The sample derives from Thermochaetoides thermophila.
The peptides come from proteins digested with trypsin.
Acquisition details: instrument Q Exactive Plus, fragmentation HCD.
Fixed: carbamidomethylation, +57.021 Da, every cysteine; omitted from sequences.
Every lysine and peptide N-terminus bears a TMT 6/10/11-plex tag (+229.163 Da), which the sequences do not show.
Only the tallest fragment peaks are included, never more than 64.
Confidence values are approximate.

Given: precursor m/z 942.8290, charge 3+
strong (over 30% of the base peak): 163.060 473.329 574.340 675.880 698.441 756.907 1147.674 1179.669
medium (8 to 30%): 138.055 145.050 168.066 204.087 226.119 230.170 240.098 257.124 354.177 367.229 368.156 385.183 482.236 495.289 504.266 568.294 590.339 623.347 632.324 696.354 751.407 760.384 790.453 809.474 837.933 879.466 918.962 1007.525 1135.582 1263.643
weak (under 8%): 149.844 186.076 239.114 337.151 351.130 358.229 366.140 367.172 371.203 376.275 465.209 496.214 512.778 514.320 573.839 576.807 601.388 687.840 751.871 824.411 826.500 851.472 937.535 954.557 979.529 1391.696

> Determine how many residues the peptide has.
Peptide length = 19 residues.

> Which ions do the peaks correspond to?
- y1, 376.28
- y2, 473.33
- y3, 601.39
- y4, 698.44
- y5, 826.50
- y6, 954.56
- y8, 1179.67
- y8++, 590.34
- b1, 367.23
- b2, 495.29
- b3, 623.35
- b4, 751.41
- b5, 879.47
- b6, 1007.53
- b6++, 504.27
- b7, 1135.58
- b7++, 568.29
- b8, 1263.64
- b8++, 632.32
- b9, 1391.70
- b9++, 696.35
- b10++, 760.38
- b11++, 824.41
- y5-NH3, 809.47
- y6-NH3, 937.54
- b9-NH3++, 687.84
- b10-NH3++, 751.87
- a5, 851.47
- a6, 979.53
- internal QP, 226.12
- internal QQ, 257.12
- internal QQP, 354.18
- internal QQQ, 385.18
- internal QQQP, 482.24
- intact tag, 230.17

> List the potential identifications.
HQQQQQQQQQQPQQQPQPK, 99%

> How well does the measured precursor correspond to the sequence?
The calculated m/z is 942.8302, so the error is -1.2 ppm.

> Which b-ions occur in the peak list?
b1, b2, b3, b4, b5, b6, b7, b8, b9, b10 and b11.